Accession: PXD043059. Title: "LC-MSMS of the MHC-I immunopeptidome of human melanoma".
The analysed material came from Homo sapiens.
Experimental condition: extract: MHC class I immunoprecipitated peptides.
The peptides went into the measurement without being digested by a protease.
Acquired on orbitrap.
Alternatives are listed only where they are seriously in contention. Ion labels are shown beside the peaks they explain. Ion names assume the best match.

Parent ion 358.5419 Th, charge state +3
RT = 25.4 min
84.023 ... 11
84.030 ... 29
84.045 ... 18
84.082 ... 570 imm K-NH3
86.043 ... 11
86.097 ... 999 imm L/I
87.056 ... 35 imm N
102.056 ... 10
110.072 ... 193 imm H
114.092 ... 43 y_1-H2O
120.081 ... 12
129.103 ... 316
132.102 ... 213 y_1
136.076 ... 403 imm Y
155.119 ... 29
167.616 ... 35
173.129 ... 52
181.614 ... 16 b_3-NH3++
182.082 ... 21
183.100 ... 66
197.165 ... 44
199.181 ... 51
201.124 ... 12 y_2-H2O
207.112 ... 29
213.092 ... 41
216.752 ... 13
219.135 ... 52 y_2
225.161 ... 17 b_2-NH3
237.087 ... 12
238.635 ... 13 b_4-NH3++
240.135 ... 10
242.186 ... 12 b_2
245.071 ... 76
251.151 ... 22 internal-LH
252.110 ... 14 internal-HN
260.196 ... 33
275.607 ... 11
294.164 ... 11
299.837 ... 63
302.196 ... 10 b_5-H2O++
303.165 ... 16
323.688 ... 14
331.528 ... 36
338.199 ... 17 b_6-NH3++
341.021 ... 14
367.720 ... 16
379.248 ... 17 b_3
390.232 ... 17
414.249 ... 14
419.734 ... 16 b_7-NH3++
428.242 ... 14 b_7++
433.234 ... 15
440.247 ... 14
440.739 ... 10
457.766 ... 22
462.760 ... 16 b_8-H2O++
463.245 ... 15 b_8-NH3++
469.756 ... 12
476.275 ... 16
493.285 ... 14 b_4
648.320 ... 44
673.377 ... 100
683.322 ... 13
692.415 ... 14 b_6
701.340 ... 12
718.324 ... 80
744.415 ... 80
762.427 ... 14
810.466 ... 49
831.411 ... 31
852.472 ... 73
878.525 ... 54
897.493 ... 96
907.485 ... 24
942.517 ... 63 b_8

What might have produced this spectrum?
- KLHNKAYSI	99%